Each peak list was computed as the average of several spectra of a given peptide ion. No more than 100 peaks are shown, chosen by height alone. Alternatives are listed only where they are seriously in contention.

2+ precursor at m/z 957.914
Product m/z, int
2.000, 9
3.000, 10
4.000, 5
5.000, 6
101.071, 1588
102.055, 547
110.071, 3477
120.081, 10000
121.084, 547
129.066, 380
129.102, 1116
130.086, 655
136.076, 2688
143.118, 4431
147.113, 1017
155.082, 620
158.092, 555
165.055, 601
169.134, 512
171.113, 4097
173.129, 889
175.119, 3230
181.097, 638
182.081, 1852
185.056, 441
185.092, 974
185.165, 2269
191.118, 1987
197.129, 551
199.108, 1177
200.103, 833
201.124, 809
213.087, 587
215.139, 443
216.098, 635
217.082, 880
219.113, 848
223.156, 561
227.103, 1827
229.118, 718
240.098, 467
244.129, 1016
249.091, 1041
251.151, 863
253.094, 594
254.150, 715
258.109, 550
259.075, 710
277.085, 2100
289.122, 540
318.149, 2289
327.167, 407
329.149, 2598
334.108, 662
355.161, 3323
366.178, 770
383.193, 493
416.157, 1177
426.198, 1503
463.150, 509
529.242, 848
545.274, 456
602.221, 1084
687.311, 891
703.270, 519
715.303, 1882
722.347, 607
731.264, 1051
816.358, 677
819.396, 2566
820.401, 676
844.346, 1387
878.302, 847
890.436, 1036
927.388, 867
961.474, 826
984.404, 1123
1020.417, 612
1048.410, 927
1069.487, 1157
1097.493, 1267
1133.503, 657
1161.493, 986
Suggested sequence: GIM(ox)EGEYDHLPEQAFY, probability 90%
Mods: oxidation on M3; Molecular formula: C86H119N19O29S; Calculated mass: 1913.8142 Da; Share of listed intensity explained: 50%; Organism: Escherichia coli
Marked peaks: 101.071 = Imm-Q, 102.055 = Imm-E, 110.071 = Imm-H, 120.081 = Imm-F, 121.084 = Imm-F iso1, 136.076 = Imm-Y, 143.118 = a2, 171.113 = b2, 182.081 = y1, 254.150 = b3-CH4SO, 318.149 = b3, 329.149 = y2, 334.108 = int(M(ox)EG), 355.161 = int(PEQ), 366.178 = int(DHL), 383.193 = b4-CH4SO, 416.157 = int(YDH), 426.198 = int(PEQA), 463.150 = int(M(ox)EGE), 529.242 = int(YDHL), 984.404 = b9-CH4SO, 1020.417 = a9, 1048.410 = b9, 1097.493 = b10-CH4SO, 1133.503 = a10, 1161.493 = b10

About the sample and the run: The sample derives from Escherichia coli. The peptide ions were fragmented by HCD.